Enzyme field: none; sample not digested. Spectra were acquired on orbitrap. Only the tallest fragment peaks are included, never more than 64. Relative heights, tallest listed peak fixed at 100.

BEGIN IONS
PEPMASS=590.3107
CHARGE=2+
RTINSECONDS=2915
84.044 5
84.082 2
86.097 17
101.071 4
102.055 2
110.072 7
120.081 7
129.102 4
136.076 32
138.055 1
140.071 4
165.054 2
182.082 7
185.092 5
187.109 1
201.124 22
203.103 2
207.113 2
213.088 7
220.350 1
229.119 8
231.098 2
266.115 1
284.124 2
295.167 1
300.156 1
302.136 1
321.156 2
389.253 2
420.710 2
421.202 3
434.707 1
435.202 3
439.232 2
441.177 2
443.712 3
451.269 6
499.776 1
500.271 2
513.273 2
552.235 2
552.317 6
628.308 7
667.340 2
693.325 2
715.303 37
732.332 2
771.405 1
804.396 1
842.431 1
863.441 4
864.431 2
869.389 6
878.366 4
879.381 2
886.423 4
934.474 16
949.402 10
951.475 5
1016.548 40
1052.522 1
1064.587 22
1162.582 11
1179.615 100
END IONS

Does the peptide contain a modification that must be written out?
None.

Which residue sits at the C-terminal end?
Tyrosine (Y).

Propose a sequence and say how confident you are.
DIAGRDITRY
How sure: 99%
Next best: -

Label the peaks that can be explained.
- 86.097: imm(L/I)
- 136.076: imm(Y)
- 182.082: y1
- 201.124: a2
- 229.119: b2
- 300.156: b3
- 321.156: y2-NH3
- 439.232: y3
- 499.776: b9++
- 513.273: b5
- 552.317: y4
- 628.308: b6
- 667.340: y5
- 842.431: b8
- 863.441: y7-NH3
- 934.474: y8-NH3
- 1064.587: y9
- 1179.615: prec

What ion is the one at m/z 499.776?
The peak at m/z 499.776 is assigned to b9++, which represents the first 9 residues (DIAGRDITR), charge 2+.

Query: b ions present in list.
b2, b3, b5, b6, b8 and b9.